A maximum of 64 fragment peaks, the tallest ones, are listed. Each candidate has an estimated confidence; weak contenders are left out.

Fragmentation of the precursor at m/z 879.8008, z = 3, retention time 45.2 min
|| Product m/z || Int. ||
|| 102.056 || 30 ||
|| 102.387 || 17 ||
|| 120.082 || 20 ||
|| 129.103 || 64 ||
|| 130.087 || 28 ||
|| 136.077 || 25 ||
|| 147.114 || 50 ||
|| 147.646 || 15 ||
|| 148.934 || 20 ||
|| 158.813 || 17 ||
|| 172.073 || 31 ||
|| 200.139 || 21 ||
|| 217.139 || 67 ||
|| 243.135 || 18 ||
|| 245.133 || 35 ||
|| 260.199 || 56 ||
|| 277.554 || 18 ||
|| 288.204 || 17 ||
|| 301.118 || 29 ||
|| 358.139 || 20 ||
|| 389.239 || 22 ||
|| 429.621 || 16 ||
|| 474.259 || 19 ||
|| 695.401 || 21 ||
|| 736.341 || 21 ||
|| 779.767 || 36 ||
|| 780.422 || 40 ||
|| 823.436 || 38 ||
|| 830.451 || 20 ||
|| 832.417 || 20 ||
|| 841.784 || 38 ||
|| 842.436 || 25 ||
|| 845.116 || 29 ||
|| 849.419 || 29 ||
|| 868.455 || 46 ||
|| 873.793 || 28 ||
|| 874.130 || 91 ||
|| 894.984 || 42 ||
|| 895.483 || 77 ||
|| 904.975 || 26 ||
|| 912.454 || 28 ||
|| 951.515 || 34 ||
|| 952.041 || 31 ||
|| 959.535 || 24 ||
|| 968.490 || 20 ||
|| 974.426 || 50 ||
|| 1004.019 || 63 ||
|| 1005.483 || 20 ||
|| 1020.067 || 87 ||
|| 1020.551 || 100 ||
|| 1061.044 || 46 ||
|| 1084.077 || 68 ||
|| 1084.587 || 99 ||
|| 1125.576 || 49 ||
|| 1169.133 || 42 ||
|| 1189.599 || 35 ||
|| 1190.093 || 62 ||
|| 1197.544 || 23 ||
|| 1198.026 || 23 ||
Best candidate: NGEGIQHIAFRVENLEQALEELK [0.99]
Modified residues: none
Mass error: +9.4 ppm
Explained intensity: 57%
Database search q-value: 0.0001
Measured neutral mass: 2636.381 Da
Ions assigned:
102.056  Imm-E
120.082  Imm-F
129.103  y(1)-18
130.087  y(1)-17
147.114  y(1)
172.073  b(2)
260.199  y(2)
301.118  b(3)
358.139  b(4)
389.239  y(3)
736.341  b(7)
779.767  y(20)(3+)
830.451  y(7)
841.784  y(22)(3+)
849.419  b(8)
873.793  p-18(3+)
874.130  p-17(3+)
894.984  y(15)(2+)
895.483  y(15)(2+) iso1
951.515  y(16)(2+)
968.490  b(17)(2+)
1004.019  b(18)(2+)
1020.067  y(17)(2+)
1084.077  y(18)(2+)
1084.587  y(18)(2+) iso1
1169.133  y(20)(2+)
1189.599  b(21)(2+)
1190.093  b(21)(2+) iso1

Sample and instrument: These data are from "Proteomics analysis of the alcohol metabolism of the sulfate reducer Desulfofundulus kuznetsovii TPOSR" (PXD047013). The material is from Desulfofundulus sp. TPOSR. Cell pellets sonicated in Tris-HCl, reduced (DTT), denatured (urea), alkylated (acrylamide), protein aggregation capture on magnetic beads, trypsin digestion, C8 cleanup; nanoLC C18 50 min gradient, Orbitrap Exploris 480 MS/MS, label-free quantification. Conditions of this sample: strain: TPOSR (DSM 110707); genome: GCF_011393055.1; material: cells; treatment: lactate (20 mM) as electron donor; time: mid-exponential phase. Proteolytic enzyme: trypsin. Note that the data were acquired on Orbitrap Exploris 480 with HCD fragmentation.